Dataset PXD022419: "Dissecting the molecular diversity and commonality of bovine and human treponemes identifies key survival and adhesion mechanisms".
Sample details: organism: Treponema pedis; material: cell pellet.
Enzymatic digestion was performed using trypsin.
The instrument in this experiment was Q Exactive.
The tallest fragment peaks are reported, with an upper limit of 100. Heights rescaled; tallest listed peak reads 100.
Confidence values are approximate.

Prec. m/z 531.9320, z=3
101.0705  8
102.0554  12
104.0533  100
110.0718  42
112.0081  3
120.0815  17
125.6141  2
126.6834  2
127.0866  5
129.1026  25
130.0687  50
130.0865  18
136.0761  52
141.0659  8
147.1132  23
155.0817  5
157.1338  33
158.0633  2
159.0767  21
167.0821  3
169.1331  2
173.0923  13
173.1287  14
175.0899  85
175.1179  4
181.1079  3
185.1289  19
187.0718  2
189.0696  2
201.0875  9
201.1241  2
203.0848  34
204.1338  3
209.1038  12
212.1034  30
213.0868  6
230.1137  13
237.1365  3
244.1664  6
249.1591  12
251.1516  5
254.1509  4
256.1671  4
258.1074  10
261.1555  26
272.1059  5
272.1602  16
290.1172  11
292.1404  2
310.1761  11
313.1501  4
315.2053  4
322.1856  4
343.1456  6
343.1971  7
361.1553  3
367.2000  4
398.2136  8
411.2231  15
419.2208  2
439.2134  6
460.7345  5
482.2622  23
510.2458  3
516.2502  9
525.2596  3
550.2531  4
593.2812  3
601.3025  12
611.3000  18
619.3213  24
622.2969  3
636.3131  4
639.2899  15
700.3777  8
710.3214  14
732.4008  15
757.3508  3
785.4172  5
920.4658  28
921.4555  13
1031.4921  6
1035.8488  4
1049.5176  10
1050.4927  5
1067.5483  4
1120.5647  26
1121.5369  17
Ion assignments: 104.0533 -> imm. M, 175.0899 -> a2+, 136.0761 -> imm. Y, 110.0718 -> imm. H, 203.0848 -> b2+, 157.1338 -> AI-CO internal, 212.1034 -> ASA-H2O internal, 920.4658 -> y8+, 129.1026 -> y1-H2O+, 619.3213 -> y5+, 147.1132 -> y1+, 482.2622 -> y4+, 159.0767 -> AS internal, 185.1289 -> AI internal, 130.0865 -> y1-NH3+, 272.1602 -> SAI internal, 732.4008 -> y6+, 411.2231 -> y3+, 173.0923 -> AT internal, 230.1137 -> ASA internal, 102.0554 -> imm. E, 209.1038 -> HA internal, 601.3025 -> y5-H2O+, 310.1761 -> y2+, 290.1172 -> b3+, 1049.5176 -> y9+, 258.1074 -> AEG internal, 201.0875 -> AE internal, 516.2502 -> y9-H2O++, 141.0659 -> AS-H2O internal, 343.1971 -> ASAI internal, 1031.4921 -> y9-H2O+, 343.1456 -> b4-H2O+, 439.2134 -> GMLH internal, 155.0817 -> AT-H2O internal, 460.7345 -> y8++, 272.1059 -> b3-H2O+, 251.1516 -> LH internal, 254.1509 -> SAI-H2O internal, 322.1856 -> LHA internal, 256.1671 -> AIA internal, 525.2596 -> y9++, 181.1079 -> HA-CO internal, 361.1553 -> b4+, 189.0696 -> GM internal, 187.0718 -> EG internal
Peptide candidates: {"MASAIAEGMLHATYK": 0.99}
PTMs: none
Elemental formula: C69H112N18O21S2
Monoisotopic mass: 1592.7691 Da
Matched intensity: 70%
Bond coverage: 11 of 14
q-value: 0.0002
Protein match: Probable cytosol aminopeptidase (pepA, S5ZYP5)
Position in protein: 103-117
Order not shown by the fragments: M1-A2, I5-A6, G8-M9